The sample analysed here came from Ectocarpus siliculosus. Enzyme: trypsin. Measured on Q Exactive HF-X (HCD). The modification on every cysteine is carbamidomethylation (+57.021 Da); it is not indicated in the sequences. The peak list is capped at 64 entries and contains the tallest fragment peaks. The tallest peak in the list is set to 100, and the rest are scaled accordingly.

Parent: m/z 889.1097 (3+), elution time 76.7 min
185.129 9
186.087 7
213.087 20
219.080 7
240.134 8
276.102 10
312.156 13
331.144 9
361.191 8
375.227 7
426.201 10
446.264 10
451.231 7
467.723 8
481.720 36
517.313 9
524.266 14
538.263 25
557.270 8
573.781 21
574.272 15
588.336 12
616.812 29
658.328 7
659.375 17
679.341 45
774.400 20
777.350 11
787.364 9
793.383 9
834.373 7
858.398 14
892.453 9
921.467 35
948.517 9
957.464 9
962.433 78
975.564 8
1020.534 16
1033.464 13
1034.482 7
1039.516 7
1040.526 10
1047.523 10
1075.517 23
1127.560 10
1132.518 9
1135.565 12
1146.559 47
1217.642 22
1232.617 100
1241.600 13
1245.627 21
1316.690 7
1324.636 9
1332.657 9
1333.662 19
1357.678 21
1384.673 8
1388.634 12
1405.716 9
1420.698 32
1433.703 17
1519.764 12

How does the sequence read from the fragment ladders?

The precursor sits at m/z 889.1097 with charge 3+, so the neutral mass is 2664.307 Da.

Reading the y ions from the C-terminus, with water plus a proton (19.018) as the start:
y? 375.227: +356.209 = a gap that this step does not resolve
y? 446.264: +71.037 = A
y? 588.336: +142.072 = tentatively A + A
y? 659.375: +71.039 = A
y? 774.400: +115.025 = D
y? 921.467: +147.067 = F
y? 1020.534: +99.067 = V
y? 1135.565: +115.031 = D
y? 1232.617: +97.052 = P
y? 1333.662: +101.045 = T
y? 1420.698: +87.036 = S
y? 1519.764: +99.066 = V
Taking the last y ion from MH+ leaves 1145.55 = a gap that this step does not resolve

b series, N-terminal residue first, counted from a proton (1.007):
b? 557.270: +556.263 = a gap that this step does not resolve
b? 777.350: +220.080 = a gap (could be G + Y, in either order)
b? 834.373: +57.023 = G
b? 962.433: +128.060 = Q
b? 1075.517: +113.084 = L/I
b? 1146.559: +71.042 = A
b? 1245.627: +99.068 = V
b? 1332.657: +87.030 = S
b? 1433.703: +101.046 = T

Result: <gap 556.263><gap 220.080>GQLAVSTPDVFDA<gap 142.072>A<gap 356.209>, incomplete where a mass is shown. Each L may be isoleucine.

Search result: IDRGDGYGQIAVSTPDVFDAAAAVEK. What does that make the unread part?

Gap 556.263 -> IDRGD (556.261)
Gap 220.080 -> GY (220.085)
Gap 142.072 -> AA (142.074)
Gap 356.209 -> VEK (356.206)
The whole peptide comes to 2664.303 Da, against 2664.307 measured.

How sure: 0.99
Peak assignments:
- internal-IA, 185.129
- internal-GQ, 186.087
- internal-PD, 213.087
- internal-PDV, 312.156
- y3, 375.227
- y4, 446.264
- b9²⁺, 481.720
- b10²⁺, 538.263
- b5, 557.270
- b11²⁺, 573.781
- y6, 588.336
- y12²⁺, 616.812
- y7, 659.375
- y8, 774.400
- b7, 777.350
- b8, 834.373
- y9, 921.467
- b9, 962.433
- y10, 1020.534
- a10, 1047.523
- b10, 1075.517
- y11, 1135.565
- b11, 1146.559
- y12, 1232.617
- b12, 1245.627
- b13, 1332.657
- y13, 1333.662
- a14, 1405.716
- y14, 1420.698
- b14, 1433.703
- y15, 1519.764